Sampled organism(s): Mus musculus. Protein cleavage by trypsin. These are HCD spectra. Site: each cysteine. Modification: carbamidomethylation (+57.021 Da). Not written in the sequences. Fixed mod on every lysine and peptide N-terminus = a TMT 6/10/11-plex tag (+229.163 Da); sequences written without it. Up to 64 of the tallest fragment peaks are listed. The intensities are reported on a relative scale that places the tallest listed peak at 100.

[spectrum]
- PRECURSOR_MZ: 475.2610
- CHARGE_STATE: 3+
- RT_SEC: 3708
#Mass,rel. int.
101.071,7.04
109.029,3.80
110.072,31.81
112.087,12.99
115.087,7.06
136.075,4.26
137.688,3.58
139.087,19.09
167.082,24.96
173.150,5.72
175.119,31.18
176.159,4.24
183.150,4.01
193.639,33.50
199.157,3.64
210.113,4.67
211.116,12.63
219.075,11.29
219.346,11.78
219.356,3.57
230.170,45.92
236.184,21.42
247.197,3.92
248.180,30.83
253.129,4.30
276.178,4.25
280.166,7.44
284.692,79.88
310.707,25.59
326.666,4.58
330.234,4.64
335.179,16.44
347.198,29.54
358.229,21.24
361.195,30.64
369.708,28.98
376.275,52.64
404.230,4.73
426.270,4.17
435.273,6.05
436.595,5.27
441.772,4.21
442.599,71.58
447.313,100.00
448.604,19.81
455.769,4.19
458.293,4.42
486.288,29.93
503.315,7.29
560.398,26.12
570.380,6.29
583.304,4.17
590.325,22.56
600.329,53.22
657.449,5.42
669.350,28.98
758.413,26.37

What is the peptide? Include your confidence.
1. QQNS[Phospho]PLAK: 99%

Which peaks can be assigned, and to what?
101.07 -> imm. Q | 230.17 -> tag ion | 330.23 -> a(1) | 358.23 -> b(1) | 376.28 -> y(1) | 442.60 -> precursor-H3PO4^3 | 447.31 -> y(2) | 458.29 -> a(2) | 486.29 -> b(2) | 560.40 -> y(3) | 583.30 -> b(3)-NH3 | 600.33 -> b(3) | 657.45 -> y(4) | 669.35 -> b(4)-H3PO4

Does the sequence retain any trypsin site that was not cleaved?
There are none.